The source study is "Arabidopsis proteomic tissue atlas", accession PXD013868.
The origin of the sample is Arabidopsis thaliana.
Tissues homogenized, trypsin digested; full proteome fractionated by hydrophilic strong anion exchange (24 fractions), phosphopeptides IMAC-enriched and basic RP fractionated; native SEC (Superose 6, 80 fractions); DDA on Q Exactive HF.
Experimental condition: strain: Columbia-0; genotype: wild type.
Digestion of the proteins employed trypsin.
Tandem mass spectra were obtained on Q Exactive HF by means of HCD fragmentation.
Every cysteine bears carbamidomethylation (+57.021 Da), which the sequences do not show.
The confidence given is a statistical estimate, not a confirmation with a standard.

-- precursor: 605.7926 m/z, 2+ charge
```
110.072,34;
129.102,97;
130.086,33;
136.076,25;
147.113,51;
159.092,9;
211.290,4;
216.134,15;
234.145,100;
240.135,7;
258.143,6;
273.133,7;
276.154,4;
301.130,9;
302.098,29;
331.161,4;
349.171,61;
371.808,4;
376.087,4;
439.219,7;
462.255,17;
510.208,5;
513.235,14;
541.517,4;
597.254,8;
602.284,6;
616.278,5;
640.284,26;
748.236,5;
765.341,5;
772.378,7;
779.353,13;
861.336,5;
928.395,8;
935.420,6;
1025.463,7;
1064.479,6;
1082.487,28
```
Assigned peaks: 129.102 [y1-H2O] | 130.086 [y1-NH3] | 136.076 [imm. Y] | 147.113 [y1] | 258.143 [y2-H2O] | 276.154 [y2] | 439.219 [y3] | 513.235 [y7 2+] | 602.284 [y4] | 765.341 [y5] | 772.378 [b6] | 928.395 [y6] | 935.420 [b7] | 1025.463 [y7] | 1064.479 [b8] | 1082.487 [y8]
Leading candidate: KGPYYYYEK
Conf.: almost certain
Modifications: none
Share of listed intensity explained: 45%
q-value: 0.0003
Neutral mass: 1209.571 Da
Residues whose order the peaks leave open: none